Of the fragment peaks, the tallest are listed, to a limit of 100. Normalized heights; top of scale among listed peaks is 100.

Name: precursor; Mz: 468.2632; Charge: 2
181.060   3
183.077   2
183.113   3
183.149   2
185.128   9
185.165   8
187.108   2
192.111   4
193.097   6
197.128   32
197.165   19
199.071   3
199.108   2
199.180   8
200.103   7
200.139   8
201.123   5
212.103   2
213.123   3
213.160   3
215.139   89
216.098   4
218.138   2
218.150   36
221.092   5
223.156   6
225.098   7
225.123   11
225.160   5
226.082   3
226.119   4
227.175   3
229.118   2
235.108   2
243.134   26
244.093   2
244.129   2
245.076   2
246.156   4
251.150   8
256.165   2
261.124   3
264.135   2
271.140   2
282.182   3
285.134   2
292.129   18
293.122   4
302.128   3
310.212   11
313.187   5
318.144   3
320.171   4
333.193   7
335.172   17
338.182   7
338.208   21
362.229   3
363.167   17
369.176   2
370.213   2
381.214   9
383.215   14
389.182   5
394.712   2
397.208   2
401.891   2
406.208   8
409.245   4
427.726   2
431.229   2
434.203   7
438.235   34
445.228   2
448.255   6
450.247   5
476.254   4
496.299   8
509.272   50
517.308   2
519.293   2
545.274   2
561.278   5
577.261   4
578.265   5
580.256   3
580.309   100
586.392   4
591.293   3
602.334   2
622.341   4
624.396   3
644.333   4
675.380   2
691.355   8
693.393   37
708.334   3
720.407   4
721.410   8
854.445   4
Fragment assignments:
218.150  y2+
381.214  y3+
438.235  y4+
509.272  y5+
580.309  y6+
693.393  y7+
243.134  b2+
200.139  y2-H2O+
201.123  y2-NH3+
225.123  b2-H2O+
338.208  b3-H2O+
409.245  b4-H2O+
215.139  a2+
185.128  internal-IA
193.097  internal-GY-CO
199.180  internal-LI-CO
200.103  internal-AAG
221.092  internal-GY
227.175  internal-LI
235.108  internal-YA
256.165  internal-IAA
292.129  internal-AGY
313.187  internal-IAAG
363.167  internal-AAGY
Potential peptides:
  ELIAAGYAK	very strong
Precursor error: -0.6 ppm | Share of listed intensity explained: 59% | Source protein: PNPLA domain-containing protein (CT1556, Q8KC70) | Organism: Chlorobaculum tepidum | Observed mass: 934.512 Da | Residues whose order the peaks leave open: E1-L2, A8-K9

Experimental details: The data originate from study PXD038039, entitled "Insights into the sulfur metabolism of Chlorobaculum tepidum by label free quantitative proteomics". Source species: Chlorobaculum tepidum TLS. Digestion: trypsin. Tandem mass spectra were obtained by HCD.